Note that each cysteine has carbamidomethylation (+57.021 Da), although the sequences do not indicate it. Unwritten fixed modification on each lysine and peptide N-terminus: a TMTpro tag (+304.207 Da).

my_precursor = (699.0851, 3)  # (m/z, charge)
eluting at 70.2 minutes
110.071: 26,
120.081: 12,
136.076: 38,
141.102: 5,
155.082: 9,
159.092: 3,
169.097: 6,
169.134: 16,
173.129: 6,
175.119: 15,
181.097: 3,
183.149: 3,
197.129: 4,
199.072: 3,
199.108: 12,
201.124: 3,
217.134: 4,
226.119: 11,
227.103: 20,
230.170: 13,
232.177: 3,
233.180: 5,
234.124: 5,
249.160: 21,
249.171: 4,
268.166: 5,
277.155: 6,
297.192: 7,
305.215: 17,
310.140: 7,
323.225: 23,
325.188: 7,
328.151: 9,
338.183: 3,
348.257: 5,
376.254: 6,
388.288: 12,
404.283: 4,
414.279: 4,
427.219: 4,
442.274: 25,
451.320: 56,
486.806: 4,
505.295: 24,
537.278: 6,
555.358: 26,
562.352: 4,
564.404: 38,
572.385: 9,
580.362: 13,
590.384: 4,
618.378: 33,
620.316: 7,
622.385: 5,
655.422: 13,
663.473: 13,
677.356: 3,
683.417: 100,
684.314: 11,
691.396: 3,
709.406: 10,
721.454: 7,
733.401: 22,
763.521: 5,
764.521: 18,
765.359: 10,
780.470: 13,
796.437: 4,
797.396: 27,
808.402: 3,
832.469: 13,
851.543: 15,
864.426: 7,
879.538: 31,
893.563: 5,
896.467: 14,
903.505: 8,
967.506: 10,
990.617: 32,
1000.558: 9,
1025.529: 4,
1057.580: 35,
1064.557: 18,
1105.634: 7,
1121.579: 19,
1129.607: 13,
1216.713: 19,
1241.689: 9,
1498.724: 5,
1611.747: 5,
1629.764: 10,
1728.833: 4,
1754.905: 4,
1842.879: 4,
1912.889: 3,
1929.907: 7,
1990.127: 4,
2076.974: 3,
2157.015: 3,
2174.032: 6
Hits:
1) HLQPVPEPETVLK, almost certain
Calculated mass: 2094.2334 Da; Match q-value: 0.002; Protein: Iron-responsive element-binding protein 2 (Ireb2, Q62751); Protein positions: 205-217; Precursor neutral mass: 2094.233 Da
Peak annotations: immonium H = 110.071, cleaved tag = 305.215, PET-18 internal = 310.140, QPV internal = 325.188, PET internal = 328.151, a1 = 414.279, PETV internal = 427.219, b1 = 442.274, y1 = 451.320, y6-18(2+) = 486.806, b2 = 555.358, y2 = 564.404, a3 = 655.422, y3 = 663.473, b3 = 683.417, y4 = 764.521, b4 = 780.470, a5 = 851.543, b5 = 879.538, y5 = 893.563, y6 = 990.617, b7 = 1105.634, y8 = 1216.713

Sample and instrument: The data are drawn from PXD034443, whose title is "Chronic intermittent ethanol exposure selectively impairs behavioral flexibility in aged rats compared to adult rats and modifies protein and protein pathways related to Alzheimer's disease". Species of origin: Rattus norvegicus. Sample details: material: hippocampus; time: young adult (8 weeks old at start); tmt mix: ethanol gavage and water gavage rats; fraction: 1. The enzyme used for digestion was trypsin. Instrument of acquisition: Q Exactive HF.